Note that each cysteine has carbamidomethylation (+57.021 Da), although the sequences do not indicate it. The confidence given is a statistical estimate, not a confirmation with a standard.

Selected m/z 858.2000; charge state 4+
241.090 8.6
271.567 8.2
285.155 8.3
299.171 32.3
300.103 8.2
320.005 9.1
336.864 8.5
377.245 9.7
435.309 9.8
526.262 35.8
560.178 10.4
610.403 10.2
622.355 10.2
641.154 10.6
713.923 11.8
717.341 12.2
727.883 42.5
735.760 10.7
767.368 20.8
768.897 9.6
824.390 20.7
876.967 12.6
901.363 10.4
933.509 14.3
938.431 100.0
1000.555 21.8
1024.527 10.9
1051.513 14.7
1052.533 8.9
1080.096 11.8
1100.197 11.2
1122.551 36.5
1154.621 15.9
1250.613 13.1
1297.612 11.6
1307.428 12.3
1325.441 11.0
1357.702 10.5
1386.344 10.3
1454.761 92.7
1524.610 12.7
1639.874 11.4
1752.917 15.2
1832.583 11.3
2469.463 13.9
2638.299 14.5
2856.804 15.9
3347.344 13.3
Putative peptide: TN[-17.0265]DRPSIGNLAGANSLLNALPEEVIQHTFNLK [unlikely]
Precursor neutral mass: 3428.771 Da
Peak labels: 938.431 b9, 1454.761 y12, 727.883 y12++, 1122.551 b11, 526.262 b10++, 299.171 NLA internal, 1000.555 y8, 767.368 b7, 824.390 b8, 1154.621 y21++, 1752.917 y15, 1051.513 b10, 933.509 y16++, 1250.613 b13, 876.967 y15++, 717.341 b15-H2O++, 1357.702 y11, 622.355 y5, 285.155 IGN internal

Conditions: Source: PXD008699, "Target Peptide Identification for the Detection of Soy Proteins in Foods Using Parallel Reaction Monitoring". Sample organism: Glycine max. Recorded for this sample: material: seed (soy ingredient); extract: Tris-HCl urea DTT PVPP buffer, tryptic digest. The protease here was trypsin. The measurements used Q Exactive as the mass spectrometer and HCD for fragmentation.